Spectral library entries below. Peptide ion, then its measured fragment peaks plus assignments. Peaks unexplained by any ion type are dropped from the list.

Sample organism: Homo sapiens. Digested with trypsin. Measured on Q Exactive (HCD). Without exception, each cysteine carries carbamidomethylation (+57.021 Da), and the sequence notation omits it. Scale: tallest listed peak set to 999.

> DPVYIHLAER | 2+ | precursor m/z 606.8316
84.045 , 132 <Imm-E-H2O>
86.097 , 999 <Imm-L/I>
102.056 , 83 <Imm-E>
110.073 , 410 <Imm-H>
136.077 , 162 <Imm-Y>
175.120 , 172 <y1>
185.095 , 60 <a2>
213.089 , 94 <b2>
312.159 , 124 <b3>
313.179 , 51 <y5++>
451.256 , 54 <y7++>
549.307 , 111 <y9++>
625.348 , 158 <y5>
738.433 , 180 <y6>
901.503 , 217 <y7>
Probability: 0.99